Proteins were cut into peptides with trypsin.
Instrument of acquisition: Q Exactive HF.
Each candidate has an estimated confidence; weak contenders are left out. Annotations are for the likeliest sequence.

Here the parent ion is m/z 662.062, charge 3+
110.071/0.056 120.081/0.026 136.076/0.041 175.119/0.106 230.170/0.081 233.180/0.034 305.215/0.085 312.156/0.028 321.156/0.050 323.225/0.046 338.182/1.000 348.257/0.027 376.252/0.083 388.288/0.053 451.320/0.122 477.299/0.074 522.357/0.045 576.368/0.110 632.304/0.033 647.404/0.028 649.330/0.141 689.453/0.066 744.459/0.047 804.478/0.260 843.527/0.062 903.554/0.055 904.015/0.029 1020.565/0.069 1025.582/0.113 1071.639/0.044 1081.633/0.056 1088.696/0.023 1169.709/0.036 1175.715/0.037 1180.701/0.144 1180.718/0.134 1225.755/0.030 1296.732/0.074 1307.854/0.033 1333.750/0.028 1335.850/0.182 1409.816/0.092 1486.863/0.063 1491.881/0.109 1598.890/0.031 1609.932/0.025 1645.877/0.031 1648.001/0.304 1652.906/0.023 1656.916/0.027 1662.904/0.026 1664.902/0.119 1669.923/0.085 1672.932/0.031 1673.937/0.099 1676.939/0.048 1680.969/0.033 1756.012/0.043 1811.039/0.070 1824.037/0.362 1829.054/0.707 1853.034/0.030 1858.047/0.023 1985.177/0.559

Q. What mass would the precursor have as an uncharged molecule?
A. It comes to 1983.164 Da, via (m/z − 1.00728) × 3.

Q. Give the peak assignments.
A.
ion	m/z
y1+	175.119
y2+	338.182
y5+	649.330
y6+	1081.633
y7+	1180.701
b1+	376.252
b2+	477.299
b3+	576.368
b4+	689.453
b5+	804.478
b6+	903.554
b7+	1335.850
y2-NH3+	321.156
y5-NH3+	632.304
a1+	348.257
a7+	1307.854
PVD internal	312.156
DVK(tmtpro) internal	647.404
DVK(tmtpro)P internal	744.459
immonium Y	136.076
tag ion	305.215

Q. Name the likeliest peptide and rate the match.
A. (tmtpro)-ATVIDVK(tmtpro)PVDYR (prob. 99%)

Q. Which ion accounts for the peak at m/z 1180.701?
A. Assignment for m/z 1180.701: y7+, i.e. the last 7 residues (VKPVDYR), charge 1+.

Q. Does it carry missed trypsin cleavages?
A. The peptide contains none.